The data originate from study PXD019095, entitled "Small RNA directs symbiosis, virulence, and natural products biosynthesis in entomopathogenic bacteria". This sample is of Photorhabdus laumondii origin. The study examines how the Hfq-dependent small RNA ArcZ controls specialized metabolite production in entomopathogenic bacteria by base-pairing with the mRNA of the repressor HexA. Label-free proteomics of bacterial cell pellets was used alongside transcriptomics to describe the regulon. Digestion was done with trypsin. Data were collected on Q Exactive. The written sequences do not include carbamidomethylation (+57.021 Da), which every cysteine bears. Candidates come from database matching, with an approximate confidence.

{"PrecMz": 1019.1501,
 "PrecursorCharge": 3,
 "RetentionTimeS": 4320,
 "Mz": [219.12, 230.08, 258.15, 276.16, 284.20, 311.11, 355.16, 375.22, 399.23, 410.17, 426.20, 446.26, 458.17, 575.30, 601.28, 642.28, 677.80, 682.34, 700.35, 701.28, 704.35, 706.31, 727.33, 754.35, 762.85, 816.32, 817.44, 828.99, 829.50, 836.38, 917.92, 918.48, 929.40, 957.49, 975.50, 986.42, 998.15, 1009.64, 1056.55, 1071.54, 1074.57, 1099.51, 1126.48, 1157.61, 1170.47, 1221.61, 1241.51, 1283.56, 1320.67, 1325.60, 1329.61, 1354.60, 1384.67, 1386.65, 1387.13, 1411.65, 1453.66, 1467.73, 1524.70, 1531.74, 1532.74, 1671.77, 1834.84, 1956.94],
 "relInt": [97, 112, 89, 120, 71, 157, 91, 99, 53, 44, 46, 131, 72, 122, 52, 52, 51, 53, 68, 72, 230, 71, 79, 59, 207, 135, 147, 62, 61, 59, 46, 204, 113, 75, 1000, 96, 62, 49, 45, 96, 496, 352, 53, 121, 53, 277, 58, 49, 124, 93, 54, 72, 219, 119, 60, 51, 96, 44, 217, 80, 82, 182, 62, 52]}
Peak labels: [(276.16, "y2 +EK"), (375.22, "y3 +V"), (446.26, "y4 +A"), (575.30, "y5 +E"), (704.35, "y6 +E"), (918.48, "y8 +TI"), (975.50, "y9 +G"), (1074.57, "y10 +V"), (1221.61, "y11 +M(ox)"), (1384.67, "y12 +Y"), (1531.74, "y13 +F"), (1956.94, "y17"), (284.20, "b3 +GIL"), (399.23, "b4 +D"), (986.42, "b9"), (1099.51, "b10 +L"), (1325.60, "b12 +PE"), (1453.66, "b13 +Q"), (727.33, "b13++"), (1524.70, "b14 +A"), (762.85, "b14++"), (1671.77, "b15 +F"), (836.38, "b15++"), (1834.84, "b16 +Y"), (917.92, "b16++"), (258.15, "y2-H2O"), (957.49, "y9-H2O"), (1157.61, "y11-CH4SO"), (1320.67, "y12-CH4SO"), (1467.73, "y13-CH4SO"), (219.12, "internal AF"), (311.11, "internal YM(ox)"), (355.16, "internal PEQ"), (410.17, "internal YM(ox)V"), (426.20, "internal PEQA"), (458.17, "internal FYM(ox)"), (1532.74, "y13 isotope")]
Top candidate: GILDGDYDHLPEQAFYM(ox)VGTIEEAVEK (almost certain)
Error: +3.8 ppm
Explained intensity: 75%
Cleavages seen: 17 of 26
From protein: ATP synthase subunit beta (atpD, Q7NA94)
Residues: 430-456
Protein's organism: Photorhabdus laumondii
Order not fixed by the main ion series: G1-L3, G5-H9, P11-E12, T20-I21, E26-K27